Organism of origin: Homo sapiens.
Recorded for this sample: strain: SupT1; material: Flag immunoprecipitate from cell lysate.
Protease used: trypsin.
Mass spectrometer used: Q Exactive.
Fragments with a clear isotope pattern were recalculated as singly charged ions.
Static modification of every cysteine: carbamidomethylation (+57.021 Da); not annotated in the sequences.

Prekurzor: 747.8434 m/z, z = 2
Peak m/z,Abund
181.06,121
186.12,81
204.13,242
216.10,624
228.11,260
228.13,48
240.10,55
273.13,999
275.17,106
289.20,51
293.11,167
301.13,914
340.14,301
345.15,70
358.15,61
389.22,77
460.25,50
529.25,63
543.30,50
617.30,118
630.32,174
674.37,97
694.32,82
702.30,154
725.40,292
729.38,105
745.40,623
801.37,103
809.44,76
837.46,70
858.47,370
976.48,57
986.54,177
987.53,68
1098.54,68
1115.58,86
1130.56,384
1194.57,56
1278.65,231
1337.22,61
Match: HYGPGW[Trp->Kynurenin]VSM[Oxidation]ANAGK
Estimated confidence: high
Formula: C65H95N19O20S; Precursor error: +0.1 ppm; Intensity explained: 52%; From protein: Peptidyl-prolyl cis-trans isomerase B (PPIB, P23284); Protein positions: 132-145; Residues whose order the peaks leave open: H1-Y2, P4-W6, S8-M9, G13-K14
Assigned peaks: a2 273.13 | b2 301.13 | y12-CH4SO 1130.56 | b3-H2O 340.14 | y2 204.13 | y7-CH4SO 630.32 | b6 702.30 | y3 275.17 | y8-CH4SO 729.38 | b7 801.37 | y7 694.32 | y2-H2O 186.12 | y4 389.22 | internal PGW[Trp->Kynurenin] 345.15 | b3 358.15 | y10-CH4SO 976.48 | y12 1194.57 | y5 460.25